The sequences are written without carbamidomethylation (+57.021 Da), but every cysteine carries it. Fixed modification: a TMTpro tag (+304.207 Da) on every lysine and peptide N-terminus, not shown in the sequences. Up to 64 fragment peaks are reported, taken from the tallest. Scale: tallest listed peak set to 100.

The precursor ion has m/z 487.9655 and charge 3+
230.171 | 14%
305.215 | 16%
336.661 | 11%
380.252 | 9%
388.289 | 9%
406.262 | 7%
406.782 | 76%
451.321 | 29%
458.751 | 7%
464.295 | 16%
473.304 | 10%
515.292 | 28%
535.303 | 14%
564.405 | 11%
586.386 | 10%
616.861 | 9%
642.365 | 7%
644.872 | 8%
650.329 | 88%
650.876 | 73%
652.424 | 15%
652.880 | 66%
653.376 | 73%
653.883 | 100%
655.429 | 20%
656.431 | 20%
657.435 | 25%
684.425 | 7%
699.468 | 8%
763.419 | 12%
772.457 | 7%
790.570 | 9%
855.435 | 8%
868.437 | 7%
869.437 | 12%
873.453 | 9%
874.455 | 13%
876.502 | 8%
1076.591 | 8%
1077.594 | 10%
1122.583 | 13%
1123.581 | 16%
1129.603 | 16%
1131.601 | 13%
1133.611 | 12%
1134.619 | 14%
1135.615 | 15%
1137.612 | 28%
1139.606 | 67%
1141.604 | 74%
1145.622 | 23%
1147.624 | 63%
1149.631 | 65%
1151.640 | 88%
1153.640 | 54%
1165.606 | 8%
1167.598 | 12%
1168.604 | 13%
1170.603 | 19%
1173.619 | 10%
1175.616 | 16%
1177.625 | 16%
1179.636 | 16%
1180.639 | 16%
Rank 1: none found

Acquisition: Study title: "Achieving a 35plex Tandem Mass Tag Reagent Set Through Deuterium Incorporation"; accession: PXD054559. Species: Homo sapiens. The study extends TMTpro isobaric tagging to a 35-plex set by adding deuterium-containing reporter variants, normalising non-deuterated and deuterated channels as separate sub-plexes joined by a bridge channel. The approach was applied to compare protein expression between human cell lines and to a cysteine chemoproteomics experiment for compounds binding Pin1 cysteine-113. Recorded for this sample: material: cells. Proteins were proteolysed with trypsin. Fragmentation was carried out by HCD.